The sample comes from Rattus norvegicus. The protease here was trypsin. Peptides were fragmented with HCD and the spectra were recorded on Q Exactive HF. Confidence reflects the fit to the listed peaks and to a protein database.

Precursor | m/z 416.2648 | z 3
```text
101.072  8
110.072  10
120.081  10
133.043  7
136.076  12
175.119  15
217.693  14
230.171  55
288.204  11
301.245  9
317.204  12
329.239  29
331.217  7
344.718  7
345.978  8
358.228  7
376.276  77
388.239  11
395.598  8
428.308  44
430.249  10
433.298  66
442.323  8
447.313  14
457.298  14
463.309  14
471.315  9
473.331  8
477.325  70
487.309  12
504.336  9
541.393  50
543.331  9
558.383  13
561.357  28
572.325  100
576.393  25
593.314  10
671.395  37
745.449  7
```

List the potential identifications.
[+229.1629]-VQDVVTK[+229.1629] (0.99)

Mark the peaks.
imm. Q at 101.07 | tag ion at 230.17 | a1 at 301.25 | b1 at 329.24 | y1 at 376.28 | b2 at 457.30 | y2 at 477.33 | y3-18 at 558.38 | b3 at 572.33 | y3 at 576.39 | b4 at 671.40

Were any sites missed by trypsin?
It has none.

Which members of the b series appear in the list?
b1, b2, b3 and b4.

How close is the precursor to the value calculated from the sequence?
The error is +2.2 ppm relative to the theoretical m/z of 416.2639.

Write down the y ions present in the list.
y1, y2 and y3.